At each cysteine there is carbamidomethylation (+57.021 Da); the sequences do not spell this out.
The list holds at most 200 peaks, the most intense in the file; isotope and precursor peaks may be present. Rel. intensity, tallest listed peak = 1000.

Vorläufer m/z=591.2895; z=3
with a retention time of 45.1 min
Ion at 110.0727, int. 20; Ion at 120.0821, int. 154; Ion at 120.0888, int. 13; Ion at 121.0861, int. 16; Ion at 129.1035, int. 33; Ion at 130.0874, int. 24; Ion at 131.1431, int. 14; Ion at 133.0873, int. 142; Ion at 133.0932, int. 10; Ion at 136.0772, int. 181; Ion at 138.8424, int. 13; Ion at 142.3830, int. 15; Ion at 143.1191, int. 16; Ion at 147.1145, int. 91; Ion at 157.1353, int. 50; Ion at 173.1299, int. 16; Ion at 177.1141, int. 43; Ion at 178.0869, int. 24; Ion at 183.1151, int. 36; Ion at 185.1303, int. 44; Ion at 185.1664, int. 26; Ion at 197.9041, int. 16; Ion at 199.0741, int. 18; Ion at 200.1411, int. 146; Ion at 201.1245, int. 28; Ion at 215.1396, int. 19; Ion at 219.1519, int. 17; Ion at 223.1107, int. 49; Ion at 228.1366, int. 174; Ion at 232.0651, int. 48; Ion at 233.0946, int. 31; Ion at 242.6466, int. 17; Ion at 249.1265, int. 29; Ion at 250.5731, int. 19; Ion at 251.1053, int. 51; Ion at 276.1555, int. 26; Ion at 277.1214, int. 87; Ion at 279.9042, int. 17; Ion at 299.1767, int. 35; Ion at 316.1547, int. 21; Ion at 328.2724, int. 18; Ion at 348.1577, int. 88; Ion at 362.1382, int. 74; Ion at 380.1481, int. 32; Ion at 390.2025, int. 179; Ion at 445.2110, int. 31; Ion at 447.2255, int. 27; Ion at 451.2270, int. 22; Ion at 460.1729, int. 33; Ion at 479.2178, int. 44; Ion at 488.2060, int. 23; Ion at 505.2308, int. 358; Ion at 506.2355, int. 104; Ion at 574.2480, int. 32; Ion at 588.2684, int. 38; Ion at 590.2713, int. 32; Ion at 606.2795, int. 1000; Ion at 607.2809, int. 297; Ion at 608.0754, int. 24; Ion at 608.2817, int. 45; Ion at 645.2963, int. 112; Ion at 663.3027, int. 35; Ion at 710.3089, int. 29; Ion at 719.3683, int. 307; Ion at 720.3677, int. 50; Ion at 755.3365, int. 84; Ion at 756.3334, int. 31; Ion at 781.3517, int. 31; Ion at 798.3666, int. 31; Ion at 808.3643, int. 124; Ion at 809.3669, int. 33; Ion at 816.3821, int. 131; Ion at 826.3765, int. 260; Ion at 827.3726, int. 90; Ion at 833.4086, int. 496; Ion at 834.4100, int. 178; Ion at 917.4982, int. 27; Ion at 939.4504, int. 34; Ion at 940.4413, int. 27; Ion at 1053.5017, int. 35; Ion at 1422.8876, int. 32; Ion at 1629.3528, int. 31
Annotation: 606.2795 [y5] | 833.4086 [y7] | 505.2308 [y4] | 719.3683 [y6] | 607.2809 [y5 isotope] | 826.3765 [b7] | 136.0772 [immonium Y] | 390.2025 [y3] | 834.4100 [y7 isotope] | 228.1366 [internal IN] | 120.0821 [immonium F] | 200.1411 [internal IN-CO] | 816.3821 [y7-NH3] | 808.3643 [b7-H2O] | 506.2355 [y4 isotope] | 147.1145 [y1] | 827.3726 [b7 isotope] | 348.1577 [internal FEA] | 277.1214 [internal FE] | 755.3365 [b6] | 362.1382 [b3-H2O] | 251.1053 [b2] | 157.1353 [internal AI-CO] | 720.3677 [y6 isotope] | 223.1107 [a2] | 608.2817 [y5 2nd isotope] | 479.2178 [b4] | 185.1303 [internal AI] | 588.2684 [y5-H2O] | 1053.5017 [b9] | 299.1767 [internal AIN] | 939.4504 [b8] | 460.1729 [internal TN(+0.98)NE] | 129.1035 [y1-H2O] | 809.3669 [b7-H2O isotope] | 380.1481 [b3] | 233.0946 [b2-H2O] | 756.3334 [b6 isotope] | 249.1265 [internal FE-CO] | 447.2255 [internal VFEA] | 276.1555 [y2] | 130.0874 [y1-NH3] | 488.2060 [y4-NH3] | 451.2270 [a4] | 316.1547 [internal SEV] | 215.1396 [internal IT] | 121.0861 [immonium F isotope]
Putative IDs: {"YSEVFEAINITN(+0.98)NEK": "near certain"}
Modified residues: deamidation on N12
Precursor mass error: +8.7 ppm
Matched intensity: 84%

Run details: The analysed material came from Homo sapiens. Protein cleavage by trypsin. Peptides were fragmented with HCD.